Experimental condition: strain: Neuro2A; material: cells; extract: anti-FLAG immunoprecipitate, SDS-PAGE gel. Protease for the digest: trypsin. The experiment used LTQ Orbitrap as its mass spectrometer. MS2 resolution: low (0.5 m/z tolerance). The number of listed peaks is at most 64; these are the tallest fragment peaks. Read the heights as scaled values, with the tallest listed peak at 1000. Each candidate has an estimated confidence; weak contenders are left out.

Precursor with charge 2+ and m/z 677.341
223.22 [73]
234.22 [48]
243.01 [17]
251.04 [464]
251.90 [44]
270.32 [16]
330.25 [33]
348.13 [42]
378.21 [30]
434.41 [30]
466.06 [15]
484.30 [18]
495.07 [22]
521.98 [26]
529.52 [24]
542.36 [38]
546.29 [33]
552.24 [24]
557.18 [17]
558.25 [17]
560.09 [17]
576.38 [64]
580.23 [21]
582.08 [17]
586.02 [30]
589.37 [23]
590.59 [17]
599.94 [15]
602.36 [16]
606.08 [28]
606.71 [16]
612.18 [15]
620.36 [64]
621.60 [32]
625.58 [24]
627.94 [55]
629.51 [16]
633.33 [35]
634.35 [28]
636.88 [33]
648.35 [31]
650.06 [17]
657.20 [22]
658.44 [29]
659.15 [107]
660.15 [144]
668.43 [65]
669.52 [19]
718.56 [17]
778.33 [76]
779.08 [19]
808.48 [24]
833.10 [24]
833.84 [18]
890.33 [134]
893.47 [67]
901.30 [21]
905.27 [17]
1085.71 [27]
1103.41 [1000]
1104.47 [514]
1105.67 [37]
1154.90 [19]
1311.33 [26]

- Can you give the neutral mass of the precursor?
  M = (m/z − 1.00728) × 2 = 1352.667 Da.

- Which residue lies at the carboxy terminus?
  Residue: lysine (K).

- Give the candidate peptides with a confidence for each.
  LHPIDGTSGQNSK (99%)

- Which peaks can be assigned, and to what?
  223.22: a2, 234.22: y2, 251.04: b2, 576.38: b5, 620.36: y6, 633.33: b6, 668.43: p-H2O(2+), 778.33: y8, 893.47: y9, 1103.41: y11, 1104.47: y11 13C

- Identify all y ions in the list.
  y2, y6, y8, y9 and y11.